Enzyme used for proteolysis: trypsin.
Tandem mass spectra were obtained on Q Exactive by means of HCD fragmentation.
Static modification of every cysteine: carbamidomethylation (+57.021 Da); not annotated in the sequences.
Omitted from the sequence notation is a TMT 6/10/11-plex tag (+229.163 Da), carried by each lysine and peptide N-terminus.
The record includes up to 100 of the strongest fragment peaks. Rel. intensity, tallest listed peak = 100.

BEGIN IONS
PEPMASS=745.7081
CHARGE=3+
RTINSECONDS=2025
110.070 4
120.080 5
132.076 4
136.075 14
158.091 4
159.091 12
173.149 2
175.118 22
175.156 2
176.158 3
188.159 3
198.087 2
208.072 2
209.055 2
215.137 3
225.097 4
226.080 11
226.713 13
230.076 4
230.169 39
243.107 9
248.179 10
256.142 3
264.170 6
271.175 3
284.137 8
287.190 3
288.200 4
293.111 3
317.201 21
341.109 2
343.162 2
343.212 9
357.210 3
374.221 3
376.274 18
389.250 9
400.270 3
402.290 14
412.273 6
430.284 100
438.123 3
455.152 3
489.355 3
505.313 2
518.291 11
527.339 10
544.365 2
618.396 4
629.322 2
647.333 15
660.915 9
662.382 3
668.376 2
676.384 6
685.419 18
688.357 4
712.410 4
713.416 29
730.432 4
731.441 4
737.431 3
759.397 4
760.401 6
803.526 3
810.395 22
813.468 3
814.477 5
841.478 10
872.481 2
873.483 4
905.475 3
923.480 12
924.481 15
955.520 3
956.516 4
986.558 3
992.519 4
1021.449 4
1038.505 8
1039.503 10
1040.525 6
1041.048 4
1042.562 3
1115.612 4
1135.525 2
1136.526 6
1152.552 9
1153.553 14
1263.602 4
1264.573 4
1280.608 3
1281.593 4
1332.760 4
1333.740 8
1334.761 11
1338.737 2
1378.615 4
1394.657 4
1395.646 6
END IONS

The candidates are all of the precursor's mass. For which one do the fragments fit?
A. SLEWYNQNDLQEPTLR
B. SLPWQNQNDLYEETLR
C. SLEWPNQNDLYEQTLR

Answer: B
b and y ions with a match: 6 for A, 17 for B and 6 for C.

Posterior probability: 99%
Peak identities: 430.284 = b2 | 230.169 = whole tag | 713.416 = b4 | 175.118 = y1 | 810.395 = y6 | 317.201 = b1 | 685.419 = a4 | 647.333 = y5 | 136.075 = imm Y | 402.290 = a2 | 159.091 = imm W | 923.480 = y7 | 518.291 = y4 | 841.478 = b5 | 527.339 = b3 | 1039.503 = y8 13C | 1152.552 = y9 | 389.250 = y3 | 243.107 = internal-QN | 284.137 = internal-PW | 1038.505 = y8 | 412.273 = b2-H2O | 158.091 = y1-NH3 | 288.200 = y2 | 1394.657 = y11 | 1281.593 = y10 13C | 230.076 = internal-ND | 256.142 = internal-PW-CO | 215.137 = internal-TL | 813.468 = a5 | 271.175 = y2-NH3 | 293.111 = internal-YE | 1280.608 = y10 | 905.475 = y7-H2O | 955.520 = b6 | 343.162 = internal-NDL | 1135.525 = y9-NH3 | 629.322 = y5-H2O